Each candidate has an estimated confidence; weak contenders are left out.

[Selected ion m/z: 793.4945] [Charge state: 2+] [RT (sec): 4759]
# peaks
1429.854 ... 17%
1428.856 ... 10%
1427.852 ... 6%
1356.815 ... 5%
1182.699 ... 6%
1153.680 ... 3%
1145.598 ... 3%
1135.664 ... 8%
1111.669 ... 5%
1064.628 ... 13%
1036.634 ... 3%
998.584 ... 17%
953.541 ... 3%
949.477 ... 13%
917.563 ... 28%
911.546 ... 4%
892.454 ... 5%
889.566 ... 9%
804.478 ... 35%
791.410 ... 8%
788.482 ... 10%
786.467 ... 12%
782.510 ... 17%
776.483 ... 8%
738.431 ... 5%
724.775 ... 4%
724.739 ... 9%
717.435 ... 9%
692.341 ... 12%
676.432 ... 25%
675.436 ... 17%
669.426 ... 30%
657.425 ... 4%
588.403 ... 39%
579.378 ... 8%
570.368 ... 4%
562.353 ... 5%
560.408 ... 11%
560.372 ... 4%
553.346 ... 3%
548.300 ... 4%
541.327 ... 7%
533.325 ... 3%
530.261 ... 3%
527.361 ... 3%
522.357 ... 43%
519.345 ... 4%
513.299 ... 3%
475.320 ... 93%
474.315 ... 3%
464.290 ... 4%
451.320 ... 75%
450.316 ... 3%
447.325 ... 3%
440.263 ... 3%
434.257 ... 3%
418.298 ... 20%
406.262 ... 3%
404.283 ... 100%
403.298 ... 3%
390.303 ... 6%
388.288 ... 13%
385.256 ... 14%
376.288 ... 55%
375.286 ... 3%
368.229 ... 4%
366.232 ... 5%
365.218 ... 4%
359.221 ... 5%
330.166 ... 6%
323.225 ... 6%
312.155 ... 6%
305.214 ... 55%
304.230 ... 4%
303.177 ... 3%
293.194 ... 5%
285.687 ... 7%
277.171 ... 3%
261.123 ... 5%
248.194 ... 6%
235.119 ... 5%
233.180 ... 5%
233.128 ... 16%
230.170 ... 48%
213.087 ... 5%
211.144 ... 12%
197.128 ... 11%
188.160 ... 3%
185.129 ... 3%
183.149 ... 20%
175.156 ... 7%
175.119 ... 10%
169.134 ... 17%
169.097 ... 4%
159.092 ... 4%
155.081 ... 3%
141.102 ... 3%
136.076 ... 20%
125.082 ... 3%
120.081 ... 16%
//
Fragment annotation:
* 451.320 = y1
* 522.357 = y2
* 669.426 = y3
* 782.510 = y4
* 911.546 = y5
* 998.584 = y6
* 1111.669 = y7
* 1182.699 = y8
* 404.283 = b1
* 475.320 = b2
* 588.403 = b3
* 675.436 = b4
* 804.478 = b5
* 917.563 = b6
* 1064.628 = b7
* 1135.664 = b8
* 657.425 = b4-H2O
* 786.467 = b5-H2O
* 376.288 = a1
* 447.325 = a2
* 560.408 = a3
* 776.483 = a5
* 889.566 = a6
* 1036.634 = a7
* 185.129 = internal AI
* 312.155 = internal ISE-H2O
* 330.166 = internal ISE
* 120.081 = imm. F
* 305.214 = intact tag
Proposed peptide: (tmtpro)-VAISELFAK(tmtpro)
Confidence: near certain
Error: +0.5 ppm; Intensity explained: 58%; Bonds covered: 8 of 8; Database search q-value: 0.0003; Protein: Nucleolin (Ncl, P13383); Protein positions: 329-337; Species: Rattus norvegicus; Observed mass: 1584.974 Da; Order taken from the database: none

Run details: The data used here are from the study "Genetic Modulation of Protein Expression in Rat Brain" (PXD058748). The sample under study is from Rattus norvegicus. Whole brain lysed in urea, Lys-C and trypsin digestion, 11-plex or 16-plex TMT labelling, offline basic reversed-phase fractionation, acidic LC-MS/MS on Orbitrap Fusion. Experimental condition: material: whole brain. Digested with trypsin. Peptides were fragmented with HCD and the spectra were recorded on Orbitrap Fusion.